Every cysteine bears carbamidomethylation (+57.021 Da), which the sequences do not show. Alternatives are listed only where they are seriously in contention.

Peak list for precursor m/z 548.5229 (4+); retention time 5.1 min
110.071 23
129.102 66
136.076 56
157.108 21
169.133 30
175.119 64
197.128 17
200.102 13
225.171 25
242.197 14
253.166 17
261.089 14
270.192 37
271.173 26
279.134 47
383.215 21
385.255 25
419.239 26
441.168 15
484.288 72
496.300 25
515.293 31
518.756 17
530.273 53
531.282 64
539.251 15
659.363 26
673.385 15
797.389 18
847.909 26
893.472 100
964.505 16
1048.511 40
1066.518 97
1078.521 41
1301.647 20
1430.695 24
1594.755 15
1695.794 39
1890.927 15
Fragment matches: immonium H at 110.071 | immonium Y at 136.076 | y1-H2O at 157.108 | y1 at 175.119 | y3 at 383.215 | y4 at 496.300 | y5 at 659.363 | y13 2+ at 797.389 | y14 2+ at 847.909 | y7 at 893.472 | y8 at 964.505 | y11 at 1301.647 | y12 at 1430.695 | b15 at 1695.794 | y16 at 1890.927
Possible peptides: {"GDKPVTYEEAHAPHYIAHR": "99%"}
Calculated mass: 2190.0606 Da
Mass error: +0.8 ppm
Backbone bonds with an ion: 11 of 18
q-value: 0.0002

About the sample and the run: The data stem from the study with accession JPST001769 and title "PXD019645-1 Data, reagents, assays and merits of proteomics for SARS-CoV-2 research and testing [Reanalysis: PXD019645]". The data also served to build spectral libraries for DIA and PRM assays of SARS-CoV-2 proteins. Protease for the digest: trypsin. The peptides were measured on Orbitrap Fusion Lumos.